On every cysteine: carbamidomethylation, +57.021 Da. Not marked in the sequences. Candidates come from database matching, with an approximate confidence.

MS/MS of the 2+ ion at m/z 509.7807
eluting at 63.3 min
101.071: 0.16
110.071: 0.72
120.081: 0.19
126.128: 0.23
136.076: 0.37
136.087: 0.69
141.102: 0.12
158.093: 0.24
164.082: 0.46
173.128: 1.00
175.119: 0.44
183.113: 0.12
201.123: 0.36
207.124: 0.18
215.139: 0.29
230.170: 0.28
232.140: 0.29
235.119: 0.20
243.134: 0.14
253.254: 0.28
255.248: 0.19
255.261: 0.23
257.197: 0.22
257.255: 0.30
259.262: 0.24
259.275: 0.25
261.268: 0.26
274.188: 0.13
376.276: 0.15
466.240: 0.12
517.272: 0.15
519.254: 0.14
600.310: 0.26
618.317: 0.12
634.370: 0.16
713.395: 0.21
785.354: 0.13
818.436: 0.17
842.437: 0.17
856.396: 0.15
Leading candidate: TVSIVTADGR - almost certain
Modifications: none; Elemental formula: C42H75N13O16; Error: +1.3 ppm; Bonds covered: 5 of 9; From protein: U6 snRNA-associated Sm-like protein LSm8 (LSM8, A0A8B6DZU9); Residues: 12-21; Taxon: Mytilus galloprovincialis; Observed mass: 1017.547 Da; Stretches of unproven order: T1-V2, S3-I4, T6-D8
Peaks accounted for:
158.093  y1-NH3+
173.128  a2+
175.119  y1+
183.113  b2-H2O+
201.123  b2+
232.140  y2+
519.254  y5+
600.310  y6-H2O+
618.317  y6+
713.395  y7-H2O+
818.436  y8+

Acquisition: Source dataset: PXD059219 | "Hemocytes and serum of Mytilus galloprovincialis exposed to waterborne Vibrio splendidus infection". Source species: Mytilus galloprovincialis. Recorded for this sample: run type: fraction series; material: hemocytes; tmt mix: 5 control and 5 Vibrio splendidus infected pools; fraction: high pH fraction 1. Peptides were generated by digestion with trypsin. MS/MS acquired on LTQ Orbitrap Elite.